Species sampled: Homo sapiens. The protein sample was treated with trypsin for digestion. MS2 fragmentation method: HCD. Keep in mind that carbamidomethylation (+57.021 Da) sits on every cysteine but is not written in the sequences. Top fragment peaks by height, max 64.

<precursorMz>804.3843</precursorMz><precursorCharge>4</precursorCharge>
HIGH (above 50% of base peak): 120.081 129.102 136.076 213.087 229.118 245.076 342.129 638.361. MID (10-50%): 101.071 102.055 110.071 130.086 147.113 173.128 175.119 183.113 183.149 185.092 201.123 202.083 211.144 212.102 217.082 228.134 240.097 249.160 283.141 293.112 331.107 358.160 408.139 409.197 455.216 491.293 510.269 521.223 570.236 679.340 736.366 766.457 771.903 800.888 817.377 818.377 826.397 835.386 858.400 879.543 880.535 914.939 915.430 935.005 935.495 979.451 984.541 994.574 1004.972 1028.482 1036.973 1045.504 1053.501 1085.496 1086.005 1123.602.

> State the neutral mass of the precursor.
Computed: 3213.508 Da. Method: (m/z − 1.00728) × 4.

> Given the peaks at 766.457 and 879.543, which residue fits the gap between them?
With a residue mass of 113.084, leucine or isoleucine (L/I) matches the gap of 113.086.

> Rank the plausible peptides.
- LDEYLNSPLPDEIDENSM(+15.99)EDIKFSTRK (prob. 0.99)

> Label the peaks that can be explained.
E immonium	102.055
F immonium	120.081
y1-H2O	129.102
y1-NH3	130.086
Y immonium	136.076
y1	147.113
internal-PL-CO	183.149
internal-SP	185.092
a2	201.123
internal-NS	202.083
internal-PL	211.144
internal-PD	213.087
internal-DE-CO	217.082
internal-LN	228.134
b2	229.118
internal-DE	245.076
internal-EY	293.112
internal-PDE	342.129
b3	358.160
internal-DEY	408.139
internal-LPDE	455.216
y4	491.293
b4	521.223
internal-PDEID	570.236
y5	638.361
y11^2	679.340
y12^2	736.366
y6	766.457
y13^2	800.888
b7-H2O	817.377
b7-H2O M+1	818.377
y14-CH4SO^2	826.397
b7	835.386
y14^2	858.400
y7	879.543
y15^2	914.939
y16^2	979.451
y8	994.574
y17-CH4SO^2	1004.972
b9-NH3	1028.482
y17^2	1036.973
b9	1045.504
y18-CH4SO^2	1053.501
y18^2	1085.496
y18^2 M+1	1086.005
y9	1123.602

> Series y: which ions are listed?
y1, y4, y5, y6, y7, y8, y9, y11, y12, y13, y14, y15, y16, y17 and y18.

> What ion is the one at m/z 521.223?
Peak m/z 521.223 -> b4: the first 4 residues (LDEY), charge 1+.

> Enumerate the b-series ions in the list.
b2, b3, b4, b7 and b9.

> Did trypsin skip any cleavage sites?
2, located after K22 and R26.